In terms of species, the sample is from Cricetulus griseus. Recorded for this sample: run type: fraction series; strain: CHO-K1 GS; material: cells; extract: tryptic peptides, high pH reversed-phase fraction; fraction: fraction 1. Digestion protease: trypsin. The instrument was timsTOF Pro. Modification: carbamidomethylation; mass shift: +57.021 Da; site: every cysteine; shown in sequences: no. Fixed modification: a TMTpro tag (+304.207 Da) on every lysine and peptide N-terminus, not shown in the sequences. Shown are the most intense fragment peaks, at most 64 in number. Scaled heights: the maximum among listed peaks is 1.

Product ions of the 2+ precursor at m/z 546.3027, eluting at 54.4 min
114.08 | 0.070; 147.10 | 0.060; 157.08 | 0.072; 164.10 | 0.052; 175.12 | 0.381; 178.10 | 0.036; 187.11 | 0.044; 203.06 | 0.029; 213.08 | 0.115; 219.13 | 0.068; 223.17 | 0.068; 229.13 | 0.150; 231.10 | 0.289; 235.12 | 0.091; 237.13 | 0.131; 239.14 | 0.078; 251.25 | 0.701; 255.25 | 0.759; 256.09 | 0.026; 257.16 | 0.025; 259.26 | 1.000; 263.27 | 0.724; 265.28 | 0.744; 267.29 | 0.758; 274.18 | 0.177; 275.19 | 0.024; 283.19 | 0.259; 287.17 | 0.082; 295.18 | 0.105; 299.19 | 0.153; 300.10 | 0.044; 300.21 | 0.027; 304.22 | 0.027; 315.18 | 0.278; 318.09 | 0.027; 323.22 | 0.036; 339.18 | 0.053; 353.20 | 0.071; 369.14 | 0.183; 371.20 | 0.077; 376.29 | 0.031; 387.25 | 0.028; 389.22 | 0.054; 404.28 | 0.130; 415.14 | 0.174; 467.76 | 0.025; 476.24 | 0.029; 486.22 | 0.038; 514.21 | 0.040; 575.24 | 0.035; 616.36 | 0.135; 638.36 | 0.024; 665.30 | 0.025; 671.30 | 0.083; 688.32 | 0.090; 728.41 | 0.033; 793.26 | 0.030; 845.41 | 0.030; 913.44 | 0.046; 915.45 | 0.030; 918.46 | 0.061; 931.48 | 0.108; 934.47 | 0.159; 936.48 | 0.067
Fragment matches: 175.12 is y1, 257.16 is y2-NH3, 274.18 is y2, 371.20 is y3-H2O, 376.29 is a1, 389.22 is y3, 404.28 is b1, 476.24 is y4, 616.36 is b3, 671.30 is y6-NH3, 688.32 is y6
Candidates:
- VPDSDVR	45%